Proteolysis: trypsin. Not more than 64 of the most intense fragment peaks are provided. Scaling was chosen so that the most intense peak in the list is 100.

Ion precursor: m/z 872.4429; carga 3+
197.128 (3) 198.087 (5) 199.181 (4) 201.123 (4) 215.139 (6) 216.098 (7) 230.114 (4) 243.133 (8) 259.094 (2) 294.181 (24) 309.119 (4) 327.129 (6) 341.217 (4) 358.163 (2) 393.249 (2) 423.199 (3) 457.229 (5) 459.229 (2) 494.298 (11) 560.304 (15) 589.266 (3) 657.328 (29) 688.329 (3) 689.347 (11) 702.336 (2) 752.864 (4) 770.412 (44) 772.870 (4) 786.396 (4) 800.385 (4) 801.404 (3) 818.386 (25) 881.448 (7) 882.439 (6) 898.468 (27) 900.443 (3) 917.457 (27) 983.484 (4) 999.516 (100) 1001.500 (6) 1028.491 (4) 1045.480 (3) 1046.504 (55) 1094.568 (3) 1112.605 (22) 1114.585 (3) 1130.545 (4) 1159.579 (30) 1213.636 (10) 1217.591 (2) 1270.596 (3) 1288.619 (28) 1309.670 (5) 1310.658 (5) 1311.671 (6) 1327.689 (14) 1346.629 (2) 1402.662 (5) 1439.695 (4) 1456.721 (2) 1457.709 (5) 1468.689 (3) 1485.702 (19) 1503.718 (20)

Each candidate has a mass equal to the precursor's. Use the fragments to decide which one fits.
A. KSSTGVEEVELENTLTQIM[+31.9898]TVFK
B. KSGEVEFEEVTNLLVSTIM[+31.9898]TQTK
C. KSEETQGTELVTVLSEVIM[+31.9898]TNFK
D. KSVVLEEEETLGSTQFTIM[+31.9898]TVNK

A (KSSTGVEEVELENTLTQIM[+31.9898]TVFK). b and y ions matched in the spectrum: 23 for A, 1 for B, 2 for C and 0 for D.

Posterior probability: 0.90
Peak assignments: y3++ = 197.128; NT-H2O internal = 198.087; TV internal = 201.123; TL internal = 215.139; NT internal = 216.098; TQ internal = 230.114; EL internal = 243.133; EE internal = 259.094; y2 = 294.181; VEE internal = 358.163; y3 = 393.249; VEEV internal = 457.229; b9++ = 459.229; y4 = 494.298; b6 = 560.304; y5 = 657.328; b7 = 689.347; y6 = 770.412; b8-H2O = 800.385; b8 = 818.386; y7-NH3 = 881.448; y7 = 898.468; b9-NH3 = 900.443; b9 = 917.457; y8 = 999.516; y17++ = 1028.491; b10 = 1046.504; y9 = 1112.605; b11 = 1159.579; y10 = 1213.636; b12-H2O = 1270.596; b12 = 1288.619; y11-H2O = 1309.670; y11-NH3 = 1310.658; y11-NH3 isotope = 1311.671; y11 = 1327.689; b13 = 1402.662; y12-NH3 = 1439.695; y12 = 1456.721; b14-H2O = 1485.702; b14 = 1503.718